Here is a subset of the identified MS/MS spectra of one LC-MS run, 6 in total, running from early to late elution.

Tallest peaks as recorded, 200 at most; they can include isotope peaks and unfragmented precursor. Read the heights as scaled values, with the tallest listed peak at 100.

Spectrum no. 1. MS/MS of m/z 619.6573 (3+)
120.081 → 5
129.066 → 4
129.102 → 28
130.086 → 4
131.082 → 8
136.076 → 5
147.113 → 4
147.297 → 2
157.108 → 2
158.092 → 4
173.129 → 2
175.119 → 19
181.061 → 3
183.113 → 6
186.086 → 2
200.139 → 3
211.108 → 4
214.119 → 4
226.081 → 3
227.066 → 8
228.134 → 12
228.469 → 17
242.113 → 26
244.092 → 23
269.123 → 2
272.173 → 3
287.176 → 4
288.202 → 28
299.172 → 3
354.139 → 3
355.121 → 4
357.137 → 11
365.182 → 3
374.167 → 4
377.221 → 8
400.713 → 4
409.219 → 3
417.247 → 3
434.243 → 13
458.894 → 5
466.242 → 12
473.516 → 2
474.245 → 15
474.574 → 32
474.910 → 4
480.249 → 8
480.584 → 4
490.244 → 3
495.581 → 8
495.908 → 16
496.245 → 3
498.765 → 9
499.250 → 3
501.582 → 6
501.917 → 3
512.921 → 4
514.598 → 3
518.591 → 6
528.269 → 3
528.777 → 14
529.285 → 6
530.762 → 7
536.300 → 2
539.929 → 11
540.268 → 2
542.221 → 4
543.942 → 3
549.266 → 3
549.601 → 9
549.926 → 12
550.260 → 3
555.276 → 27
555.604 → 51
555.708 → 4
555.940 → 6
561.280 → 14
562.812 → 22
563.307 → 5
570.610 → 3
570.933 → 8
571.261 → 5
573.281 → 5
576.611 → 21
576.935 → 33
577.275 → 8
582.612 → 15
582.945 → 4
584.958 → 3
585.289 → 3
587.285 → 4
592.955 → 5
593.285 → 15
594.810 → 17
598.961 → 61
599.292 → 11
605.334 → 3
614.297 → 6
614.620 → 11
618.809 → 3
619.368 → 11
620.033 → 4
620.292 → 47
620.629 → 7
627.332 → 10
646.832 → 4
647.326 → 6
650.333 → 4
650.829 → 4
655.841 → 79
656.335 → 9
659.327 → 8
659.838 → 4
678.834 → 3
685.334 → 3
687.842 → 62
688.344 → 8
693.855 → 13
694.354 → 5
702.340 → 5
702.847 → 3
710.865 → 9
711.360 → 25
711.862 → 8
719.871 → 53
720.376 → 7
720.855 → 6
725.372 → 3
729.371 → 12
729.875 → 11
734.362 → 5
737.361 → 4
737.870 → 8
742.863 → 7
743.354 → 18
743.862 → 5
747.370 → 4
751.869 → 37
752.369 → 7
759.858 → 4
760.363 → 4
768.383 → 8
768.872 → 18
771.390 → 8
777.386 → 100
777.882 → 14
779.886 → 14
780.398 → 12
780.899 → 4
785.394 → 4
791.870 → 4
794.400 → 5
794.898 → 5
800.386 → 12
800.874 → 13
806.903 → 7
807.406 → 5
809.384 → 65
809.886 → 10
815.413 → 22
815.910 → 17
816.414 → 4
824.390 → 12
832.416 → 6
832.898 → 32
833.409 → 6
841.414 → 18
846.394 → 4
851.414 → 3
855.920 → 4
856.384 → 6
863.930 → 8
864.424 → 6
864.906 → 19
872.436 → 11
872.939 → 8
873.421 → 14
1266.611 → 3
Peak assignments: 175.119 y1 +R; 272.173 y2 +P; 650.333 y10++; 693.855 y11++ +S; 729.371 y12++ +A; 779.886 y13++ +T; 815.413 y14++ +A; 543.942 y14+++; 872.436 y15++ +N; 228.134 b2 +LN; 299.172 b3 +A; 650.829 b12++; 157.108 y1-H2O; 158.092 y1-NH3; 685.334 y11-NH3++; 720.855 y12-NH3++; 771.390 y13-NH3++; 806.903 y14-NH3++; 863.930 y15-NH3++; 211.108 b2-NH3; 200.139 a2; 694.354 y11++ iso1; 729.875 y12++ iso1; 807.406 y14-NH3++ iso1; 815.910 y14++ iso1; 816.414 y14++ iso2; 864.424 y15-NH3++ iso1; 872.939 y15++ iso1
Peptide call: LNATASLEQERSERPR
P(correct): 90%

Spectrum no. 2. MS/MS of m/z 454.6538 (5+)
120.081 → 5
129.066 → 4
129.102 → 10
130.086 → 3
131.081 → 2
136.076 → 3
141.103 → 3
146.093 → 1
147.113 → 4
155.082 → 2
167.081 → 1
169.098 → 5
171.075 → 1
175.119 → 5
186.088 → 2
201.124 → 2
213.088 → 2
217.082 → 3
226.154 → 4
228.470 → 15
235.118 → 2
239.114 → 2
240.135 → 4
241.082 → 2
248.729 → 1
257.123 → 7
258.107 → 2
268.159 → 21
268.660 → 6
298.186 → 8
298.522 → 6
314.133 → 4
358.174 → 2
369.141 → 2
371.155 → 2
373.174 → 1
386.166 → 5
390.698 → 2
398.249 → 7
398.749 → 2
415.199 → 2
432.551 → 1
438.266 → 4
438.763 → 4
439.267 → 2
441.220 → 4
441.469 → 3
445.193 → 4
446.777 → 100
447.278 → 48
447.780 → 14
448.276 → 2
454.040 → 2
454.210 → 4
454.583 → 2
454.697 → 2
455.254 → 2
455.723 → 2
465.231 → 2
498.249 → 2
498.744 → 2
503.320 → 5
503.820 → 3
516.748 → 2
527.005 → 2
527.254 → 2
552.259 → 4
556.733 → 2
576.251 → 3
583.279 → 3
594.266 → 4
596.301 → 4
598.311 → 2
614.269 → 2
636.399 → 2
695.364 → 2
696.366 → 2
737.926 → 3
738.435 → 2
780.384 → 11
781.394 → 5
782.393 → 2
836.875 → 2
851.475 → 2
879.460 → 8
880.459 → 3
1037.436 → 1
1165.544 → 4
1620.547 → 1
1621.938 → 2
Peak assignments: 175.119 y1 +R; 398.249 y7++; 446.777 y8++ +P; 298.186 y8+++; 503.320 y9++ +I; 737.926 y14++; 129.066 b2 +AG; 257.123 b3 +Q; 386.166 b4 +E; 1165.544 b12; 583.279 b12++; 636.399 y5-NH3; 438.266 y8-NH3++; 239.114 b3-H2O; 369.141 b4-NH3; 358.174 a4; 141.103 PA-CO internal; 155.082 PG internal; 169.098 PA internal; 186.088 GQ internal; 217.082 TD internal; 226.154 PK internal; 240.135 PAA internal; 258.107 QE internal; 314.133 EPS internal; 371.155 PGTD internal; 373.174 GTDV internal; 596.301 PKPGTD internal; 298.522 y8+++ iso1; 398.749 y7++ iso1; 438.763 y8-NH3++ iso1; 439.267 y8-NH3++ iso2; 447.278 y8++ iso1; 447.780 y8++ iso2; 503.820 y9++ iso1
Peptide call: AGQEPSPKPGTDVIPAAPRKPR
P(correct): 90%

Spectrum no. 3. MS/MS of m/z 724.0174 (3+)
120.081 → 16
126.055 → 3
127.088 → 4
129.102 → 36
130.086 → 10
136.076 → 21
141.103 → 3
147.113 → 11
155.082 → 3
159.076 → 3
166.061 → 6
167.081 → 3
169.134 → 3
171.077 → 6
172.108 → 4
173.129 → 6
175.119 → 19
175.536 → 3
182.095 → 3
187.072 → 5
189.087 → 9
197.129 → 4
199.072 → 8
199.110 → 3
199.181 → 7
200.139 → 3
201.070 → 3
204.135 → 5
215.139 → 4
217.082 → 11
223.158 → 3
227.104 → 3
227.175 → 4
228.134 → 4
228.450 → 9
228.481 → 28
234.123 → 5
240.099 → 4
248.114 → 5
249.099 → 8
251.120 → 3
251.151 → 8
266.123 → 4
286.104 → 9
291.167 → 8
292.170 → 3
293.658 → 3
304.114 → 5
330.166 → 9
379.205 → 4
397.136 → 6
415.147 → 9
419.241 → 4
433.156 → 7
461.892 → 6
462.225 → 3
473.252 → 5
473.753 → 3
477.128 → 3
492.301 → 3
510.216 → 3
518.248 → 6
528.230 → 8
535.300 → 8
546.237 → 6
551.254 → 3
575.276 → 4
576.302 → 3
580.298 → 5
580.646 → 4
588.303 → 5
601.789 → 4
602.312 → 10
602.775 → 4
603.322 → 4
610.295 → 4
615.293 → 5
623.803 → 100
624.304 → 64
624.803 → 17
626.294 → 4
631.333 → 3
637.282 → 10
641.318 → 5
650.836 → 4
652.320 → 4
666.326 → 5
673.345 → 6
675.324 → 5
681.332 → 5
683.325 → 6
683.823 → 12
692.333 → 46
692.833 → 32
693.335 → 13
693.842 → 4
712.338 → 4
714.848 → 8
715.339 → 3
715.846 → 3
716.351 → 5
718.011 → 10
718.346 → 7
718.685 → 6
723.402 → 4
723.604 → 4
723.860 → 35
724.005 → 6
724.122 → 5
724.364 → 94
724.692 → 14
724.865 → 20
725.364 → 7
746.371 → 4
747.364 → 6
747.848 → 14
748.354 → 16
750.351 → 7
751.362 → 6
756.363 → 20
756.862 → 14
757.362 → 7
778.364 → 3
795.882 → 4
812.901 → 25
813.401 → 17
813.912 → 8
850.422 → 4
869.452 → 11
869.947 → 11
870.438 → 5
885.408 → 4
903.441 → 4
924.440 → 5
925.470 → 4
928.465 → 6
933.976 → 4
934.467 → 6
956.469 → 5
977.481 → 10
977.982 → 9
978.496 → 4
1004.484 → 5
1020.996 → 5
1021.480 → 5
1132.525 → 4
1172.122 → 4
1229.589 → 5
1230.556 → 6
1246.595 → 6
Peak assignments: 175.119 y1 +R; 419.241 y3 +PF; 473.252 y8++; 575.276 y10++ +CT; 1246.595 y11 +P; 623.803 y11++; 692.333 y12++ +H; 756.363 y13++ +Q; 812.901 y14++ +L; 869.452 y15++ +L; 933.976 y16++ +E; 977.481 y17++ +S; 1020.996 y18++ +S; 217.082 b2 +ES; 304.114 b3 +S; 433.156 b4 +E; 546.237 b5 +L; 924.440 b8 +LQH; 1021.480 b9 +P; 928.465 y8-NH3; 1132.525 y10-NH3; 1229.589 y11-NH3; 615.293 y11-NH3++; 683.325 y12-H2O++; 683.823 y12-NH3++; 747.364 y13-H2O++; 747.848 y13-NH3++; 199.072 b2-H2O; 286.104 b3-H2O; 415.147 b4-H2O; 528.230 b5-H2O; 641.318 b6-H2O; 189.087 a2; 518.248 a5; 718.011 parent-H2O+++; 159.076 GE-CO internal; 187.072 GE internal; 199.181 LL-CO internal; 201.070 PC internal; 227.175 LL internal; 266.123 QH internal; 330.166 SEL internal; 120.081 imm. F; 473.753 y8++ iso1; 624.304 y11++ iso1; 624.803 y11++ iso2; 692.833 y12++ iso1; 693.335 y12++ iso2; 693.842 y12++ iso3; 718.346 parent-H2O+++ iso1; 718.685 parent-H2O+++ iso2; 748.354 y13-NH3++ iso1; 756.862 y13++ iso1; 757.362 y13++ iso2; 813.401 y14++ iso1; 869.947 y15++ iso1; 977.982 y17++ iso1
Peptide call: ESSELLQHPCTPSGERPFR
P(correct): 99%

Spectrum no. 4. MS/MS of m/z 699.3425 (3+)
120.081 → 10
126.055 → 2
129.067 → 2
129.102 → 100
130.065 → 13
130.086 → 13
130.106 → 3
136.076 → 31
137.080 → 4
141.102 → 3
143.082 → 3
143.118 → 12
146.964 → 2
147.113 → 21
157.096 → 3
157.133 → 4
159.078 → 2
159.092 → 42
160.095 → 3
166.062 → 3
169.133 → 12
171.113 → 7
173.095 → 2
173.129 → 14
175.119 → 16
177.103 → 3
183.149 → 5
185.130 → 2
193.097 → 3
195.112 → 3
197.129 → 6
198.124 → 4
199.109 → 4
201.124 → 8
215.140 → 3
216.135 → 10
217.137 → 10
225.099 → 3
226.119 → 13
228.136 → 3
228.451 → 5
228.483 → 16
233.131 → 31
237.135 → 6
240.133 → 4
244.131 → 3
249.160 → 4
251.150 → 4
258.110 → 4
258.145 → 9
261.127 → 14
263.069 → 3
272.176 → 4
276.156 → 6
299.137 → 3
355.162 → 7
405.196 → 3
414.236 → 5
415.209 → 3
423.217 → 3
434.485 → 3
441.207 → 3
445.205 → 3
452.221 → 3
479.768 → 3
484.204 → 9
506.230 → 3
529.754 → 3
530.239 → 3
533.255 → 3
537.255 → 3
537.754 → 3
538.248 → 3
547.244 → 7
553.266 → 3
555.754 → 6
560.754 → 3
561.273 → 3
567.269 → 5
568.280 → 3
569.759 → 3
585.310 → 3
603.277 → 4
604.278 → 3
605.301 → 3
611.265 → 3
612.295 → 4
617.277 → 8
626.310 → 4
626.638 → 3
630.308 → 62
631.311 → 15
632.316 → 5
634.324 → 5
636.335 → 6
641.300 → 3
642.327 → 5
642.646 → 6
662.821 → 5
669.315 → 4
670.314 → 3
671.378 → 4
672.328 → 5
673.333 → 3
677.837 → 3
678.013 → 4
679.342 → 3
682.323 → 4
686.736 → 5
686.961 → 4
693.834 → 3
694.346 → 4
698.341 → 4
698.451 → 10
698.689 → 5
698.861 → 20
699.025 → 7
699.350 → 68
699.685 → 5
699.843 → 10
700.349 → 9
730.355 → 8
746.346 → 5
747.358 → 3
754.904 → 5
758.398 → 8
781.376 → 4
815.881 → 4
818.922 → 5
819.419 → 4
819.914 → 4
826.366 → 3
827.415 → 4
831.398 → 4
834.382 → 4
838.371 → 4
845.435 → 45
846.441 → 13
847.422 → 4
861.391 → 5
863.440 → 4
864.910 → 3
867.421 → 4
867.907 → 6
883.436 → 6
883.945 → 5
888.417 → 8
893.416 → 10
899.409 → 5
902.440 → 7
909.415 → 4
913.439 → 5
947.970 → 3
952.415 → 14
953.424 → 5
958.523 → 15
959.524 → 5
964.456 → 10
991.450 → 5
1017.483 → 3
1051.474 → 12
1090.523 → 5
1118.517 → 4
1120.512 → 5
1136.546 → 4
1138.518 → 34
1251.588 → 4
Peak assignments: 147.113 y1 +K; 276.156 y2 +E; 405.196 y3 +E; 533.255 y4 +Q; 630.308 y5 +P; 758.398 y6 +K; 845.435 y7 +S; 423.217 y7++; 958.523 y8 +I; 479.768 y8++; 899.409 y15++; 642.646 y16+++ +K; 171.113 b2 +GL; 414.236 b4 +KD; 561.273 b5 +M[Oxidation]; 838.371 b8 +GYG; 952.415 b9 +N; 1138.518 b10 +W; 569.759 b10++; 1251.588 b11 +I; 129.102 y1-H2O; 130.086 y1-NH3; 258.145 y2-H2O; 612.295 y5-H2O; 827.415 y7-H2O; 141.102 b3-H2O++; 199.109 b4-NH3++; 888.417 b9-CH4SO; 560.754 b10-H2O++; 143.118 a2; 678.013 parent-CH4SO+++; 355.162 PQE internal; 484.204 PQEE internal; 136.076 imm. Y; 159.092 imm. W; 130.106 y1-H2O iso1; 137.080 imm. Y iso1; 160.095 imm. W iso1; 631.311 y5 iso1; 632.316 y5 iso2; 846.441 y7 iso1; 953.424 b9 iso1; 959.524 y8 iso1
Peptide call: GLKDM[Oxidation]GYGNWISKPQEEK
P(correct): 99%
Looks chimeric with: M[Oxidation]LSSAYISDHMK, 2+, precursor 699.82. Ions: 261.127 b2; 415.209 y3; 506.230 b5; 530.239 y4; 617.277 y5; 730.355 y6; 893.416 y7; 964.456 y8

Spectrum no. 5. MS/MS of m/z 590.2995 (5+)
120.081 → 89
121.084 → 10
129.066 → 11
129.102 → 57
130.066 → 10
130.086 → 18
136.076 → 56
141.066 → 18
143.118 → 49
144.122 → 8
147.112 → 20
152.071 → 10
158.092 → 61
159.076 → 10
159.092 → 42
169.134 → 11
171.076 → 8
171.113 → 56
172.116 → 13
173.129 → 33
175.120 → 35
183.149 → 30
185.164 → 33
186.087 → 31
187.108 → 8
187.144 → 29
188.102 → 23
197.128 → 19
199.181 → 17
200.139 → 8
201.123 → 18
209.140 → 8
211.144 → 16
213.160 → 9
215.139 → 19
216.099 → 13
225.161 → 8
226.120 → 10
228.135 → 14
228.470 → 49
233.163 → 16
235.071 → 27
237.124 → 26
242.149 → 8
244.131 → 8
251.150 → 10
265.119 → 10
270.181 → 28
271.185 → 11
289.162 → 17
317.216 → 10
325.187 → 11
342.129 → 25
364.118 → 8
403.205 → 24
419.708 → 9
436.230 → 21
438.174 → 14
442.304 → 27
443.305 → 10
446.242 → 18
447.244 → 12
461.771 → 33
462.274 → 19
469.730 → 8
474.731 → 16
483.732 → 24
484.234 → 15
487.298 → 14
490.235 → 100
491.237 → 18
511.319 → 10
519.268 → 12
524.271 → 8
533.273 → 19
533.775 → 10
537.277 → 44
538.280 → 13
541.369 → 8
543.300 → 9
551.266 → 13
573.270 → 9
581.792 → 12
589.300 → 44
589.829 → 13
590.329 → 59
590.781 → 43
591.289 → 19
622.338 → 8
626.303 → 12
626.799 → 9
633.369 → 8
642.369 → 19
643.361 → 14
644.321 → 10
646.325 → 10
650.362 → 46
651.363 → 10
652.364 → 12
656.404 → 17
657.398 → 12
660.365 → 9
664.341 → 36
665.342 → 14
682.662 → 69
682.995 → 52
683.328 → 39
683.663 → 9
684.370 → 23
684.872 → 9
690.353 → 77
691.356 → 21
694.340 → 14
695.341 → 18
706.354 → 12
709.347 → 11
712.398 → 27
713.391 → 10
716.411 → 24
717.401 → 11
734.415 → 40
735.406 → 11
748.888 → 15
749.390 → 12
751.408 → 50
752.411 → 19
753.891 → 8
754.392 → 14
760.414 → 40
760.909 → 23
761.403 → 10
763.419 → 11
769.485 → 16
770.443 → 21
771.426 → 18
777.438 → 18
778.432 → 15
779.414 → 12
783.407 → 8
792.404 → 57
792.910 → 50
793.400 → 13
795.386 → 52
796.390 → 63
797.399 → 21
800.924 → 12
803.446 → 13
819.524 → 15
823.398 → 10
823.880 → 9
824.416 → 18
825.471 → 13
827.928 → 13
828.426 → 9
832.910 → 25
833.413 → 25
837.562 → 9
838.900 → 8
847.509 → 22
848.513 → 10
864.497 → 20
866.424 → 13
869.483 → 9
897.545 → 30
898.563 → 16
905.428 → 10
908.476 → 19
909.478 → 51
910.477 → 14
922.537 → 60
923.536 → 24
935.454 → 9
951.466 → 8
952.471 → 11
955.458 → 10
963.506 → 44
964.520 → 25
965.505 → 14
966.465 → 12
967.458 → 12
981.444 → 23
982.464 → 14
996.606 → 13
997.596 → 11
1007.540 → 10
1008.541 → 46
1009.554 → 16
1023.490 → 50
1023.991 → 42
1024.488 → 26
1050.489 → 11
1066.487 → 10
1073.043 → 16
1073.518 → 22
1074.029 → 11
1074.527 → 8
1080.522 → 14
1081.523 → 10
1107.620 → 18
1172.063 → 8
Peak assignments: 175.120 y1 +R; 289.162 y3 +GG; 403.205 y4 +N; 490.235 y5 +S; 690.353 y7 +TV; 803.446 y8 +I; 537.277 b5; 237.124 b7+++ +TA; 419.708 b8++ +E; 966.465 b10 +GA; 483.732 b10++; 533.273 b11++ +V; 626.303 b13++ +DA; 644.321 b19+++; 1023.490 b20++ +D; 682.662 b20+++; 158.092 y1-NH3; 519.268 b5-H2O; 474.731 b10-H2O++; 524.271 b11-H2O++; 796.390 b16-NH3++; 209.140 a2; 228.135 GAV internal; 436.230 LHGQ internal; 438.174 HGQD internal; 484.234 b10++ iso1; 491.237 y5 iso1; 533.775 b11++ iso1; 538.280 b5 iso1; 626.799 b13++ iso1; 682.995 b20+++ iso1; 683.328 b20+++ iso2; 683.663 b20+++ iso3; 691.356 y7 iso1; 1023.991 b20++ iso1; 1024.488 b20++ iso2
Peptide call: HVDKGTAEGAVDAMLLHGQDVITVSNGGR
P(correct): 90%
Looks chimeric with: RVLTYTIPISNPLGPK, 3+, precursor 590.35. Ions: 147.112 y1; 633.369 b5; 712.398 y7; 734.415 b6; 847.509 b7; 922.537 y9

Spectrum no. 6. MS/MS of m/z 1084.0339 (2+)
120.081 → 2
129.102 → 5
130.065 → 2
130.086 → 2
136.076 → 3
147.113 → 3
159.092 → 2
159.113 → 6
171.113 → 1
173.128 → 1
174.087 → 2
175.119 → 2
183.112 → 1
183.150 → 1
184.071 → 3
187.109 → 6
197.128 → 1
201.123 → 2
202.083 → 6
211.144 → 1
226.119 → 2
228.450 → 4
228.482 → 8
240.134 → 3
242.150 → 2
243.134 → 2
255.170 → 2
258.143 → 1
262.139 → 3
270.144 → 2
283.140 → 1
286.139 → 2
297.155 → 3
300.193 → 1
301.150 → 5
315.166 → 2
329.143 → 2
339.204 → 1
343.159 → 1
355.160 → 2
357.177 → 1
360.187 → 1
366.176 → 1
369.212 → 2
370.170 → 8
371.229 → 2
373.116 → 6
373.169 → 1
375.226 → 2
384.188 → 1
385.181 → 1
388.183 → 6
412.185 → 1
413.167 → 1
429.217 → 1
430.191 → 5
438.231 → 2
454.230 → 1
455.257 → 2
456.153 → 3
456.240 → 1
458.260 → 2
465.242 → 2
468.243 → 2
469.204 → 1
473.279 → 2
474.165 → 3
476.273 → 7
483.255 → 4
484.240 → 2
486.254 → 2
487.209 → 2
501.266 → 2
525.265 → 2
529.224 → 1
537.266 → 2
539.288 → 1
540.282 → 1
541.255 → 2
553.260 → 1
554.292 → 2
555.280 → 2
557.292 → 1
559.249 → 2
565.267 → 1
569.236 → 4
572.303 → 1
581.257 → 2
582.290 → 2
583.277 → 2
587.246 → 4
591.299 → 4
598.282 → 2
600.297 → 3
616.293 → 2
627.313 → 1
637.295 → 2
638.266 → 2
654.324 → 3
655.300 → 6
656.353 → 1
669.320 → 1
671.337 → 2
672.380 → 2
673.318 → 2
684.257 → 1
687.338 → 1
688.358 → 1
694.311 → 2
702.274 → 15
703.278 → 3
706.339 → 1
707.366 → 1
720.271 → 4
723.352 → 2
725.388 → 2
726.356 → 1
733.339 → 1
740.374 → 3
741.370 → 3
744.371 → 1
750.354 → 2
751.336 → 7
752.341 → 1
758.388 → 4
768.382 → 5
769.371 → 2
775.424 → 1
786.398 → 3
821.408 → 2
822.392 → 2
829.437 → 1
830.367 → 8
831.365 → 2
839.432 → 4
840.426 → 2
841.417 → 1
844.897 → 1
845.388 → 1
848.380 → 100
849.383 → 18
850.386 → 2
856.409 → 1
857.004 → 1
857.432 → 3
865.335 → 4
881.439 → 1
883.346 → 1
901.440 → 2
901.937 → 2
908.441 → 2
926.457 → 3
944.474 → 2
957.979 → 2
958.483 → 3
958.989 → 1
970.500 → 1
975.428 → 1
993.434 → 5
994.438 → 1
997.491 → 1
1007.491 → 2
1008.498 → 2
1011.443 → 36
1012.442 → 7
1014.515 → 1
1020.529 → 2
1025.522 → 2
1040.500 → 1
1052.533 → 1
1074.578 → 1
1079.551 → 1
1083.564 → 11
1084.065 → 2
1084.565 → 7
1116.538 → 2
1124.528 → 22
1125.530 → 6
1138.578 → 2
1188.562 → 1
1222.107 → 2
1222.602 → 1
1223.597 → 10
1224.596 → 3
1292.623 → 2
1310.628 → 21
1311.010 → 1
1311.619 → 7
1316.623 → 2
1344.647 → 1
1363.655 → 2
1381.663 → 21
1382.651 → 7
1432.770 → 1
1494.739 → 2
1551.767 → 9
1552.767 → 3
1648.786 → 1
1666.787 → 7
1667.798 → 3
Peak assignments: 147.113 y1 +K; 262.139 y2 +D; 375.226 y3 +L; 476.273 y4 +T; 591.299 y5 +D; 694.311 y6 +C; 751.336 y7 +G; 848.380 y8 +P; 1011.443 y9 +Y; 1124.528 y10 +L; 1223.597 y11 +V; 1310.628 y12 +S; 1381.663 y13 +A; 1494.739 y14 +L; 1551.767 y15 +G; 1666.787 y16 +D; 187.109 b2 +SV; 301.150 b3 +N; 388.183 b4 +S; 501.266 b5 +L; 616.293 b6 +D; 673.318 b7 +G; 786.398 b8 +L; 857.432 b9 +A; 944.474 b10 +S; 129.102 y1-H2O; 130.086 y1-NH3; 458.260 y4-H2O; 830.367 y8-H2O; 993.434 y9-H2O; 1292.623 y12-H2O; 1363.655 y13-H2O; 1648.786 y16-H2O; 881.439 y17-H2O++; 283.140 b3-H2O; 370.170 b4-H2O; 483.255 b5-H2O; 484.240 b5-NH3; 598.282 b6-H2O; 655.300 b7-H2O; 768.382 b8-H2O; 769.371 b8-NH3; 839.432 b9-H2O; 926.457 b10-H2O; 1025.522 b11-H2O; 159.113 a2; 360.187 a4; 829.437 a9; 171.113 GL internal; 173.128 SL-CO internal; 174.087 NS-CO internal; 183.112 SL-H2O internal; 184.071 NS-H2O internal; 201.123 SL internal; 202.083 NS internal; 240.134 ASV-H2O internal; 242.150 GLA internal; 258.143 ASV internal; 286.139 LDG internal; 297.155 NSL-H2O internal; 300.193 SVL internal; 315.166 NSL internal; 357.177 DGLA internal; 371.229 LASV internal; 373.116 PGCD internal; 373.169 SLDG internal; 430.191 NSLD internal; 474.165 PGCDT internal; 587.246 PGCDTL internal; 136.076 imm. Y; 752.341 y7 iso1; 831.365 y8-H2O iso1; 849.383 y8 iso1; 850.386 y8 iso2; 994.438 y9-H2O iso1; 1012.442 y9 iso1; 1125.530 y10 iso1; 1224.596 y11 iso1; 1552.767 y15 iso1; 1667.798 y16 iso1
Peptide call: SVNSLDGLASVLYPGCDTLDK
P(correct): 99%

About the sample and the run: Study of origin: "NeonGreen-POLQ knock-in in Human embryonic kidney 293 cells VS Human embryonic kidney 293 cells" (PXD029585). Taxonomy: Homo sapiens. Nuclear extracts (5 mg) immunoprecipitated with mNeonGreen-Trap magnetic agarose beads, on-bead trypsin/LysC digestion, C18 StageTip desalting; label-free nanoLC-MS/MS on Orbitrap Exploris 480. Experimental condition: strain: HEK-293T; material: nuclear extract; extract: mNeonGreen-Trap immunoprecipitation. The enzyme used for digestion was trypsin. The peptide ions were fragmented by HCD; the mass spectrometer was Orbitrap Exploris 480.